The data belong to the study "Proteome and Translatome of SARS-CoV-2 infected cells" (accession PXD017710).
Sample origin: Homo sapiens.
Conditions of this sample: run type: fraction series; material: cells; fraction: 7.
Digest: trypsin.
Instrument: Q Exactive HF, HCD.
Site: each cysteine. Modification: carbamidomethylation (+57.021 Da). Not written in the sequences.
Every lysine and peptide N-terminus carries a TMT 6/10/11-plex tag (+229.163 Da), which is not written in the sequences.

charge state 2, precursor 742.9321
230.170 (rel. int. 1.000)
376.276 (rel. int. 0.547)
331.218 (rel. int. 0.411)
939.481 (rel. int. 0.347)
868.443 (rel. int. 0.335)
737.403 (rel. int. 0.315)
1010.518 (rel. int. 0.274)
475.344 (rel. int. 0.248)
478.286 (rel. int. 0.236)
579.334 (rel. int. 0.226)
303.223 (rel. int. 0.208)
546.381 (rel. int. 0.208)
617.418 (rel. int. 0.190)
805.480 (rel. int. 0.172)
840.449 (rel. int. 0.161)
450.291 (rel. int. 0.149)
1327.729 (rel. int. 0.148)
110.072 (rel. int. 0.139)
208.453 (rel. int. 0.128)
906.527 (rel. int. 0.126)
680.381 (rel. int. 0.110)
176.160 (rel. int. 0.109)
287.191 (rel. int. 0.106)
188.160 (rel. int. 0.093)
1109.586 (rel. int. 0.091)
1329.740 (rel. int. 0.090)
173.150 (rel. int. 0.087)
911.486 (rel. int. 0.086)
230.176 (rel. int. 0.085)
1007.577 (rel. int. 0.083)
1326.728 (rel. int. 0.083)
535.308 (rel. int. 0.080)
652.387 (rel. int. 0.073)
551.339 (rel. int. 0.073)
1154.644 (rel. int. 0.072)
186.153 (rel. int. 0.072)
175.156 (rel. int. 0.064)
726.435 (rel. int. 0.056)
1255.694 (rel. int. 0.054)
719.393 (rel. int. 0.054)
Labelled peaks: y1 +K 376.276; y2 +V 475.344; y3 +A 546.381; y4 +A 617.418; y6 +GM 805.480; y7 +T 906.527; y8 +T 1007.577; y9 +F 1154.644; b1 +T 331.218; b2 +F 478.286; b3 +T 579.334; b4 +T 680.381; b5 +G 737.403; b6 +M 868.443; b7 +A 939.481; b8 +A 1010.518; b9 +V 1109.586; b5-H2O 719.393; a1 303.223; a2 450.291; a3 551.339; a4 652.387; a6 840.449; a7 911.486; cleaved tag 230.170
ID: TFTTGMAAVK 0.99
Mods: only the fixed ones
Elemental formula: C61[13C]8H115N13[15N]2O18S
Theoretical neutral mass: 1483.8474 Da
Precursor error: +1.5 ppm
Share of listed intensity explained: 81%
Bond coverage: 9 of 9
From protein: Unconventional myosin-XVIIIa (MYO18A, Q92614)
Precursor neutral mass: 1483.850 Da